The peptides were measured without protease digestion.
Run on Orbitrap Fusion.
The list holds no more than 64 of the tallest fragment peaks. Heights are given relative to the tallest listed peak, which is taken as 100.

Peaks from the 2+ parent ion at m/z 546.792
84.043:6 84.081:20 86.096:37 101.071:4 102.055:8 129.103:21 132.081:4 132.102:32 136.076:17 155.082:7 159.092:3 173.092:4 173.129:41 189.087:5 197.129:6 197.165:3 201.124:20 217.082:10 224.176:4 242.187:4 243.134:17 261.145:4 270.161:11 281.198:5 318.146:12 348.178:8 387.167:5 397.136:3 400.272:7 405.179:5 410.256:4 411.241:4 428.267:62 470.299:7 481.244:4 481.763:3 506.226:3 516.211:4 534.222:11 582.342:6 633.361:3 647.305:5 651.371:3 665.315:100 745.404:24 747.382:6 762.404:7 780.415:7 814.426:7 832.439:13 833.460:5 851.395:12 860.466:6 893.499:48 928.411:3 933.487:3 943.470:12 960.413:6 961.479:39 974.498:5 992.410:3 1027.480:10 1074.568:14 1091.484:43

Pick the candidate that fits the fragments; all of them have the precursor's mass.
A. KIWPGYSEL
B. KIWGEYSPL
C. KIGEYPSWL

(A)

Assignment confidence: confident
Assignments: 665.315 = y6, 428.267 = b3, 961.479 = b8, 86.096 = immonium L/I, 132.102 = y1, 745.404 = b6, 84.081 = immonium K-NH3, 136.076 = immonium Y, 243.134 = y2-H2O, 832.439 = b7, 851.395 = y7, 318.146 = PGY internal, 943.470 = b8-H2O, 534.222 = PGYSE internal, 217.082 = SE internal, 102.055 = immonium E, 348.178 = y3, 400.272 = a3, 814.426 = b7-H2O, 155.082 = PG internal, 582.342 = b5, 84.043 = immonium E-H2O, 405.179 = PGYS internal, 647.305 = y6-H2O, 189.087 = SE-CO internal, 411.241 = b3-NH3, 242.187 = b2, 410.256 = b3-H2O, 481.244 = b8 2+, 261.145 = y2, 224.176 = b2-H2O, 159.092 = immonium W, 933.487 = a8